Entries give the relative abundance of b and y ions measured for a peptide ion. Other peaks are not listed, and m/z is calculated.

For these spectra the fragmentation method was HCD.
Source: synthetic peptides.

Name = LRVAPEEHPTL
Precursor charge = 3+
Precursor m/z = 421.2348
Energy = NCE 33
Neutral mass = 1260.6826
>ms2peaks
- 132.102,16 "y1"
- 185.134,2 "b3++"
- 220.653,2 "b4++"
- 233.150,9 "y2"
- 269.179,5 "b5++"
- 270.192,43 "b2"
- 330.202,29 "y3"
- 369.261,42 "b3"
- 411.703,4 "y7++"
- 440.298,100 "b4"
- 466.751,22 "b8++"
- 467.261,11 "y4"
- 515.277,3 "b9++"
- 565.801,2 "b10++"
- 596.304,5 "y5"
- 666.393,12 "b6"
- 725.346,7 "y6"
- 795.436,39 "b7"
- 822.399,7 "y7"
- 932.495,13 "b8"

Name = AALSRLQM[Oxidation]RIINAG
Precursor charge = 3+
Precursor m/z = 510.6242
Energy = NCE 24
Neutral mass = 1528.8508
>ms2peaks
- 143.081,21 "b2"
- 147.076,16 "y2"
- 256.166,4 "b3"
- 261.119,3 "y3"
- 522.293,4 "b9++"
- 578.835,4 "b10++"
- 594.338,2 "y10++"
- 635.377,18 "b11++"
- 637.854,33 "y11++"
- 643.389,1 "y6"
- 692.398,100 "b12++"
- 694.396,78 "y12++"
- 727.917,19 "b13++"
- 729.914,13 "y13++"

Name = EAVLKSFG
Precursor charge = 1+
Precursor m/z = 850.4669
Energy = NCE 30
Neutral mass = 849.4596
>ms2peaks
- 201.087,29 "b2"
- 300.155,100 "b3"
- 413.239,24 "b4"
- 438.235,45 "y4"
- 541.334,7 "b5"
- 551.319,18 "y5"
- 628.366,31 "b6"
- 775.435,11 "b7"

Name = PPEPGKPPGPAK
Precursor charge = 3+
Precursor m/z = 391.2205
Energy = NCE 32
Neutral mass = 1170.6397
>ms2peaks
- 147.113,18 "y1"
- 195.113,15 "b2"
- 218.150,4 "y2"
- 235.142,9 "y5++"
- 283.668,67 "y6++"
- 303.666,8 "b6++"
- 315.203,24 "y3"
- 324.155,47 "b3"
- 347.716,2 "y7++"
- 352.192,23 "b7++"
- 372.224,31 "y4"
- 400.719,2 "b8++"
- 424.753,54 "y9++"
- 429.229,16 "b9++"
- 469.277,100 "y5"
- 477.756,2 "b10++"
- 478.230,30 "b5"
- 513.274,4 "b11++"
- 537.801,2 "y11++"
- 566.330,99 "y6"
- 606.325,42 "b6"
- 694.425,3 "y7"
- 703.377,3 "b7"
- 751.446,9 "y8"
- 848.499,28 "y9"

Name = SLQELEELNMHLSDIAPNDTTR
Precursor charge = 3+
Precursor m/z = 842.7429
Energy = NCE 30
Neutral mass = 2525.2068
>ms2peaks
- 175.119,11 "y1"
- 201.123,33 "b2"
- 329.182,25 "b3"
- 352.172,15 "y6++"
- 377.214,28 "y3"
- 387.691,2 "y7++"
- 458.225,25 "b4"
- 492.241,6 "y4"
- 571.309,5 "b5"
- 606.284,6 "y5"
- 670.334,22 "y12++"
- 700.351,2 "b6"
- 703.337,100 "y6"
- 735.854,9 "y13++"
- 774.374,61 "y7"
- 792.875,19 "y14++"
- 829.394,2 "b7"
- 849.417,23 "y15++"
- 887.458,41 "y8"
- 913.939,31 "y16++"
- 978.460,42 "y17++"
- 1002.485,24 "y9"
- 1035.002,36 "y18++"
- 1089.517,71 "y10"
- 1099.523,30 "y19++"
- 1202.601,40 "y11"
- 1339.660,25 "y12"
- 1470.701,8 "y13"
- 1584.744,2 "y14"

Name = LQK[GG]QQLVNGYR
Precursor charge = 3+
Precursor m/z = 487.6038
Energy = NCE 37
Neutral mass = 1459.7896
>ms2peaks
- 175.119,29 "y1"
- 242.150,18 "b2"
- 306.677,6 "b4++"
- 338.182,4 "y2"
- 395.204,20 "y3"
- 484.288,10 "b3"
- 509.247,100 "y4"
- 608.315,80 "y5"
- 612.346,12 "b4"
- 721.399,24 "y6"
- 740.405,5 "b5"
- 849.458,14 "y7"
- 977.516,4 "y8"

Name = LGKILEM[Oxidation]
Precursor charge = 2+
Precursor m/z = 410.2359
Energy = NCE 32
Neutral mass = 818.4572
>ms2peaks
- 166.053,100 "y1"
- 171.113,8 "b2"
- 295.096,20 "y2"
- 299.208,43 "b3"
- 408.180,24 "y3"
- 412.292,67 "b4"
- 521.264,9 "y4"
- 525.376,12 "b5"
- 649.359,12 "y5"
- 654.419,8 "b6"
- 706.380,77 "y6"

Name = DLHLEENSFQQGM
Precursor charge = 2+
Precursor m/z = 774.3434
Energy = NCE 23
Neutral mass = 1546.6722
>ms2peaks
- 150.058,22 "y1"
- 207.080,33 "y2"
- 229.118,1 "b2"
- 335.138,100 "y3"
- 366.177,12 "b3"
- 463.197,36 "y4"
- 469.714,9 "b8++"
- 479.261,12 "b4"
- 543.249,19 "b9++"
- 607.278,57 "b10++"
- 608.304,23 "b5"
- 610.265,14 "y5"
- 660.288,1 "y11++"
- 671.307,87 "b11++"
- 697.297,8 "y6"
- 699.818,97 "b12++"
- 737.346,27 "b6"
- 811.340,5 "y7"
- 851.389,35 "b7"
- 938.421,57 "b8"
- 940.383,3 "y8"
- 1085.490,59 "b9"
- 1213.548,87 "b10"
- 1341.607,10 "b11"
- 1398.628,2 "b12"

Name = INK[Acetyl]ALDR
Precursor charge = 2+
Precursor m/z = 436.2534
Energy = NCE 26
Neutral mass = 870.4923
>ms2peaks
- 175.119,16 "y1"
- 228.134,21 "b2"
- 290.146,15 "y2"
- 322.690,14 "y5++"
- 379.711,35 "y6++"
- 398.240,22 "b3"
- 403.230,31 "y3"
- 469.277,5 "b4"
- 474.267,73 "y4"
- 644.373,83 "y5"
- 758.416,100 "y6"

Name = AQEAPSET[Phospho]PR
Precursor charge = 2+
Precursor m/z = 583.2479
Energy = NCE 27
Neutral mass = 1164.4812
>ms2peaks
- 200.103,63 "b2"
- 272.172,26 "y2"
- 329.146,37 "b3"
- 383.660,14 "y6++"
- 400.183,19 "b4"
- 419.179,2 "y7++"
- 453.186,3 "y3"
- 547.729,2 "y9++"
- 669.260,5 "y5"
- 766.313,100 "y6"
- 837.350,29 "y7"
- 966.393,39 "y8"

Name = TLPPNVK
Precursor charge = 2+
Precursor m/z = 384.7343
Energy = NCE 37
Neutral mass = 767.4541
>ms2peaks
- 147.113,17 "y1"
- 215.139,14 "b2"
- 229.142,3 "y4++"
- 246.181,23 "y2"
- 277.668,19 "y5++"
- 360.224,21 "y3"
- 457.277,100 "y4"
- 554.330,99 "y5"

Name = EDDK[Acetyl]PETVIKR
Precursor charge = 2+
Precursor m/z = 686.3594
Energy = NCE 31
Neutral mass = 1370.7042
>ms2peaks
- 175.119,8 "y1"
- 303.214,4 "y2"
- 416.298,6 "y3"
- 421.758,9 "y7++"
- 506.811,12 "y8++"
- 515.366,3 "y4"
- 530.209,4 "b4"
- 564.325,5 "y9++"
- 616.414,10 "y5"
- 621.838,3 "y10++"
- 745.457,7 "y6"
- 842.509,100 "y7"
- 1012.615,3 "y8"
- 1127.642,2 "y9"

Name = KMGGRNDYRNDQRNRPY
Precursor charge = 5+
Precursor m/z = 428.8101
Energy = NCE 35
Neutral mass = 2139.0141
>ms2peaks
- 279.134,6 "y2"
- 380.182,4 "b7++"
- 406.874,13 "y9+++"
- 417.222,100 "y6++"
- 436.535,2 "b11+++"
- 461.229,48 "y10+++"
- 531.757,2 "y8++"